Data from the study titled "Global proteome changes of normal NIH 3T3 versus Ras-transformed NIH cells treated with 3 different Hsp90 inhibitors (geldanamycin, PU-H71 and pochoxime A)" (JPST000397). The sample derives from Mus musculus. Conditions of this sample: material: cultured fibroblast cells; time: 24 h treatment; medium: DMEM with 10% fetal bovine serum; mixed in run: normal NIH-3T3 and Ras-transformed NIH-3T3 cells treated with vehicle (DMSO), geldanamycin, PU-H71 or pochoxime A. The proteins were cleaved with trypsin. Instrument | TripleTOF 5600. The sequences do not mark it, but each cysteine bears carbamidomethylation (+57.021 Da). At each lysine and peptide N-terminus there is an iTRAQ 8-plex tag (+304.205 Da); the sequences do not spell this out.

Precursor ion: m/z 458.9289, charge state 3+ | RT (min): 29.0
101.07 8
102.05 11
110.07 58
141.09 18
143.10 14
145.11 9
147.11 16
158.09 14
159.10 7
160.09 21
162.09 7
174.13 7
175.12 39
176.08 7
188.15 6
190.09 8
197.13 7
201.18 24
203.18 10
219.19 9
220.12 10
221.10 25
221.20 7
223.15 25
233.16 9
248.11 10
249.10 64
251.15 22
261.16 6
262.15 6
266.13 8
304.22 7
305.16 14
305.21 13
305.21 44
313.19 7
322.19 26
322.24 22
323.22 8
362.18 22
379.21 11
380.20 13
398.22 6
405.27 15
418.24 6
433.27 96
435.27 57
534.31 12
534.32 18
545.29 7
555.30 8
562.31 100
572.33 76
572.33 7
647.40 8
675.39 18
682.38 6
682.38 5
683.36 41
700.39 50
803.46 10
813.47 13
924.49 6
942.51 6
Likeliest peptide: QEIQHLFR [99%]
Mods: only the fixed ones | Chemical formula: C55[13C]7H99N18[15N]O16 | Mass error: -5.4 ppm | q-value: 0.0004 | Observed mass: 1373.765 Da | Order taken from the database: none
Assigned peaks:
  175.12 y1
  322.19 y2
  435.27 y3
  572.33 y4
  700.39 y5
  813.47 y6
  942.51 y7
  433.27 b1
  562.31 b2
  675.39 b3
  803.46 b4
  158.09 y1-NH3
  305.16 y2-NH3
  418.24 y3-NH3
  555.30 y4-NH3
  683.36 y5-NH3
  924.49 y7-H2O
  545.29 b2-NH3
  405.27 a1
  534.32 a2
  647.40 a3
  223.15 internal-HL-CO
  233.16 internal-LF-CO
  251.15 internal-HL
  261.16 internal-LF
  266.13 internal-QH
  379.21 internal-IQH
  398.22 internal-HLF
  110.07 immonium H